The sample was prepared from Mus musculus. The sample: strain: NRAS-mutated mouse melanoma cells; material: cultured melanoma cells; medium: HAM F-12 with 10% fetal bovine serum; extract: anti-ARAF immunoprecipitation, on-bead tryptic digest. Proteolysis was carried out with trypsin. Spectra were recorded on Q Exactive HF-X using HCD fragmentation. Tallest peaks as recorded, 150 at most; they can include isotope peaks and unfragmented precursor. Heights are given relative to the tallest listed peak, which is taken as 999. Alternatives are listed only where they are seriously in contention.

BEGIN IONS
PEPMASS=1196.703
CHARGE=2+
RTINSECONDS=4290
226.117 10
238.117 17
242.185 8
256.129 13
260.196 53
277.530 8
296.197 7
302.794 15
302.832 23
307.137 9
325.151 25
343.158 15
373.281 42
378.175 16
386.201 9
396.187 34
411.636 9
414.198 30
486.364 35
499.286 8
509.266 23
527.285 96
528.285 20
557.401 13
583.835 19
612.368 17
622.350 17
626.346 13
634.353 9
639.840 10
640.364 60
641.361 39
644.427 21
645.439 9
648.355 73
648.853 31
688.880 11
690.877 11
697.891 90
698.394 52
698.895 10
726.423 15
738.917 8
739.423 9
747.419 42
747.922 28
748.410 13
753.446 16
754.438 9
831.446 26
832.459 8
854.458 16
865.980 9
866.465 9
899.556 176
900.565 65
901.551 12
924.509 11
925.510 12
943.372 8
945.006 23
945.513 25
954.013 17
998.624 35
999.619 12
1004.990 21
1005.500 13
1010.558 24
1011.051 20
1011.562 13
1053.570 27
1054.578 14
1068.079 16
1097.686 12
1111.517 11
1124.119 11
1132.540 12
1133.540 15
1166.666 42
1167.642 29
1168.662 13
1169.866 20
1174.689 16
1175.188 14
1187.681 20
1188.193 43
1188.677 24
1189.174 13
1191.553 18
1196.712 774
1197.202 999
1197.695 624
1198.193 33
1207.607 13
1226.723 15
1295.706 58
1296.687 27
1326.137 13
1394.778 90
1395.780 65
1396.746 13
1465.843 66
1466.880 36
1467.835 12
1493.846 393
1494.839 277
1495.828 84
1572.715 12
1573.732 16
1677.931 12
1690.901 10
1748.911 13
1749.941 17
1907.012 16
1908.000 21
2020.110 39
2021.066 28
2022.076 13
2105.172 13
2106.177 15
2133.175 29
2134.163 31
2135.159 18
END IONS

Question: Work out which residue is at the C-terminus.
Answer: Lysine [K].

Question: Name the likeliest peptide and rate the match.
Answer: LTIQNRQAQIEVVPSASALIIK, confident

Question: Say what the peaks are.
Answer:
260.196,y2
373.281,y3
486.364,y4
557.401,y5
644.427,y6
899.556,y9
998.624,y10
1097.686,y11
1226.723,y12
726.423,b6
925.510,b8
1053.570,b9
1166.666,b10
1295.706,b11
648.355,b11^2+
1394.778,b12
697.891,b12^2+
1493.846,b13
747.419,b13^2+
1677.931,b15
1907.012,b18
954.013,b18^2+
2020.110,b19
1010.558,b19^2+
2133.175,b20
242.185,y2-H2O
639.840,b11-NH3^2+
688.880,b12-H2O^2+
738.917,b13-NH3^2+
865.980,b16-H2O^2+
866.465,b16-NH3^2+
945.006,b18-H2O^2+
1465.843,a13
1187.681,prec-H2O^2+
1188.193,prec-NH3^2+
238.117,internal-PSA-H2O
256.129,internal-PSA
296.197,internal-VVP
343.158,internal-PSAS
414.198,internal-PSASA
648.853,b11^2+ isotope
698.394,b12^2+ isotope
698.895,b12^2+ 2nd isotope
739.423,b13-NH3^2+ isotope
747.922,b13^2+ isotope
900.565,y9 isotope
945.513,b18-H2O^2+ isotope
999.619,y10 isotope
1011.051,b19^2+ isotope
1011.562,b19^2+ 2nd isotope
1054.578,b9 isotope
1395.780,b12 isotope
1494.839,b13 isotope
1908.000,b18 isotope
2134.163,b20 isotope
2135.159,b20 2nd isotope